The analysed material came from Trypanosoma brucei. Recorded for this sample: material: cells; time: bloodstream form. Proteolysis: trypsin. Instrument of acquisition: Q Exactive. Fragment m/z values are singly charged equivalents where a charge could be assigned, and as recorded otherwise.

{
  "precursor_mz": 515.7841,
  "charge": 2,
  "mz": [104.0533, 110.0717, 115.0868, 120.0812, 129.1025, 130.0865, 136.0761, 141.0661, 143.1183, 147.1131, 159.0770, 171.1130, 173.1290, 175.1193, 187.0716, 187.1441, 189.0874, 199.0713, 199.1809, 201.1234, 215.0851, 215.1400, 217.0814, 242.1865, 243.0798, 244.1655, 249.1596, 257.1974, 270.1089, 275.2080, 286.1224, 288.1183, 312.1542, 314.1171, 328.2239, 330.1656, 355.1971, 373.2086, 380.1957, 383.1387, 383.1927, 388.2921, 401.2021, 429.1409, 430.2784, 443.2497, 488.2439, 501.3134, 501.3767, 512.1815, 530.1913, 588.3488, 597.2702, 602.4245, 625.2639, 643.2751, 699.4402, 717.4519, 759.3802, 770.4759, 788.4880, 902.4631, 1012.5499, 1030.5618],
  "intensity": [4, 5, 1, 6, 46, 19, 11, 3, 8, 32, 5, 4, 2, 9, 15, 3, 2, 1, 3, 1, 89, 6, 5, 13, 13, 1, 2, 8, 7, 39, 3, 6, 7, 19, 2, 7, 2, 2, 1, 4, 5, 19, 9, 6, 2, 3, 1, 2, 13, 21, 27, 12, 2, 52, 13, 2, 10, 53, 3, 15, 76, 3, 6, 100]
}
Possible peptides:
1) C(pyrocam)VADTLIKK, moderate, 75%
Fragment assignments:
1030.56,prec
215.09,a2
788.49,y7
717.45,y6
602.42,y5
129.10,y1-H2O
275.21,y2
147.11,y1
530.19,b5
512.18,b5-H2O
130.09,y1-NH3
388.29,y3
314.12,b3
770.48,y7-H2O
187.07,internal AD
625.26,b6-H2O
501.38,y4
243.08,b2
242.19,internal IK
699.44,y6-H2O
401.20,internal ADTL
257.20,y2-H2O
143.12,internal VA-CO
312.15,internal DTL-H2O
270.11,internal ADT-H2O
330.17,internal DTL
215.14,internal TL
288.12,internal ADT
429.14,b4
217.08,internal DT
159.08,internal AD-CO
171.11,internal VA
187.14,internal TL-CO
286.12,a3
443.25,internal DTLI
643.28,b6
328.22,internal TLI
189.09,internal DT-CO
199.07,internal DT-H2O